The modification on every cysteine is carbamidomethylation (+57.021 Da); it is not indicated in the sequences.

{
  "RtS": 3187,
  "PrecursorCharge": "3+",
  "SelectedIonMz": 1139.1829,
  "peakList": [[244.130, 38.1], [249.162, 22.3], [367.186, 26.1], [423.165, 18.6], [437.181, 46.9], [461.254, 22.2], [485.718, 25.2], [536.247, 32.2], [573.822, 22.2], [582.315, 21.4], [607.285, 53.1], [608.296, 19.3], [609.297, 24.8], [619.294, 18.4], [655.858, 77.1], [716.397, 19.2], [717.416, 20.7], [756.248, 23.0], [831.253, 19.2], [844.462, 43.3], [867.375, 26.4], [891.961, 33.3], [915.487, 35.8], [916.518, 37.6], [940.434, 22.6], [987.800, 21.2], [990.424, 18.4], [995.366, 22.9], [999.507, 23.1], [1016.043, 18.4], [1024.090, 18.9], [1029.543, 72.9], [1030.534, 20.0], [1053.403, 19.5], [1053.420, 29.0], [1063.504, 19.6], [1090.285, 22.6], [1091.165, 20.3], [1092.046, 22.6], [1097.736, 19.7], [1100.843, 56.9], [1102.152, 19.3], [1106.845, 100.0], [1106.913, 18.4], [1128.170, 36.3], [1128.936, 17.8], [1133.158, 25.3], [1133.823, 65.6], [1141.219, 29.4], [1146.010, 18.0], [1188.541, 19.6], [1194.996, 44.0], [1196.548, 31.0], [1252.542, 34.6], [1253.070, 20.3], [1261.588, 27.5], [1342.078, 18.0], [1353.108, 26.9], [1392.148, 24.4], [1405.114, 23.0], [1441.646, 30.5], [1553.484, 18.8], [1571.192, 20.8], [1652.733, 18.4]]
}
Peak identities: {"y4": 461.25, "y7": 716.40, "y8": 844.46, "y9": 915.49, "y10": 1029.54, "y13^2": 655.86, "y17^2": 891.96, "y22^2": 1196.55, "y25^2": 1405.11, "b3": 437.18, "b4": 536.25, "b5": 607.29, "b10": 1252.54, "b17^2": 1053.42, "b19-17^2": 1128.94, "b23-17^2": 1342.08, "a2": 249.16, "precursor-18^3": 1133.16, "int(YCV)": 423.17}
Matches:
1. IYCVACQELDS(ph)DVDKDNPALNAQAALSQAR 90%
Calculated mass: 3414.5221 Da | Mass error: +1.4 ppm | Explained intensity: 35% | Backbone bonds with an ion: 12 of 29 | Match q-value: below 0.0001 | Order not fixed by the main ion series: I1-C3, C6-E8, L9-D10, S11-V13, D14-N17, P18-L20, A24-L26, S27-R30

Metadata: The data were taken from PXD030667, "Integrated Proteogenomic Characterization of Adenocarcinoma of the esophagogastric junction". Organism: Homo sapiens. Digestion enzyme: trypsin. These spectra were measured on autoflex.